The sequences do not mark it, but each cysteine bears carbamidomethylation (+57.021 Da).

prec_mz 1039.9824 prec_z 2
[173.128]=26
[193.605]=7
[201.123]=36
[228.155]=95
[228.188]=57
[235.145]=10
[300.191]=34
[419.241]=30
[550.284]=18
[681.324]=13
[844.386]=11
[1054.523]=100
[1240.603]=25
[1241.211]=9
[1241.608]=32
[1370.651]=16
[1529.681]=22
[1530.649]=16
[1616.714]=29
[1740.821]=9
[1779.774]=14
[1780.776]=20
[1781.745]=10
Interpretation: SIVYSCEWPLYMMPFR (confidence 99%)
Formula: C97H139N21O24S3
Theoretical neutral mass: 2077.9464 Da
Bond coverage: 10 of 15
Protein match: Alpha-galactosidase (GLA, A0A9L0SJG7)
Location: 201-216
Assigned peaks: 173.128 [a2], 201.123 [b2], 300.191 [b3], 419.241 [y3], 550.284 [b5], 681.324 [y5], 844.386 [y6], 1054.523 [y8], 1240.603 [y9], 1241.608 [y9 iso1], 1529.681 [b12], 1616.714 [y12], 1779.774 [y13], 1780.776 [y13 iso1]

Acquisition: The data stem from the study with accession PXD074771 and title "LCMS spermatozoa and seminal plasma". Material from Equus caballus was analysed. Conditions of this sample: material: spermatozoa (semen pellet). Protein digestion was performed with trypsin. Instrument = Q Exactive HF; fragmentation = HCD.